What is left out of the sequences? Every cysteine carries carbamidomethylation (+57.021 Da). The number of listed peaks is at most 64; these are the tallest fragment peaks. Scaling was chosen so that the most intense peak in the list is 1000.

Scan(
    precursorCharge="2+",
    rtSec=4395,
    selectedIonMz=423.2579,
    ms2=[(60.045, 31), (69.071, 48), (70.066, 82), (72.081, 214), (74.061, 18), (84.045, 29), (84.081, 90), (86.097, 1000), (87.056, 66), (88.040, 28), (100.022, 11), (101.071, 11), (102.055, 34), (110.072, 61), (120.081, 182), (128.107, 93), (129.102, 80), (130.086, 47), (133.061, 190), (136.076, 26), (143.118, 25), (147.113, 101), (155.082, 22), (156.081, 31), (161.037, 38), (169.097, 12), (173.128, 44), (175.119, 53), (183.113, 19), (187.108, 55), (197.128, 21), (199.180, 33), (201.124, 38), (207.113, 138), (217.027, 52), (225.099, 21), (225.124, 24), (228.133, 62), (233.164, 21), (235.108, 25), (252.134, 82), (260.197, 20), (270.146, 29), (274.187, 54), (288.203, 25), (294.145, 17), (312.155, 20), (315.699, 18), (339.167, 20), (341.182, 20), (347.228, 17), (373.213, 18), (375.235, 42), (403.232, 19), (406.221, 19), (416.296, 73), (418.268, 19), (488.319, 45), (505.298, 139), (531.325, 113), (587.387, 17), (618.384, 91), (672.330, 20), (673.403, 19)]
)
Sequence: GGLISASIK [0.99]
Mods: none
Formula: C37H68N10O12
Calculated mass: 844.5018 Da
Mass error: -0.7 ppm
Cleavages seen: 6 of 8
Measured neutral mass: 844.501 Da
Residues the ladder does not order: G1-L3
Assigned peaks:
* 147.11 = y1
* 260.20 = y2
* 347.23 = y3
* 418.27 = y4
* 505.30 = y5
* 618.38 = y6
* 228.13 = b3
* 129.10 = y1-H2O
* 130.09 = y1-NH3
* 201.12 = y4-NH3++
* 87.06 = a2
* 60.05 = immonium S
* 84.08 = immonium K-NH3
* 86.10 = immonium L/I

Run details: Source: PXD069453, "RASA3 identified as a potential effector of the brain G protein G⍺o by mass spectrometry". Sample species: Mus musculus. Sample details: material: whole brain lysate immunoprecipitate; treatment: anti-Gαo IP, GDP; dose: 100 µM nucleotide; extract: gel plug in-gel tryptic digest. Digestion protease: trypsin. The mass spectrometer was Q Exactive Plus.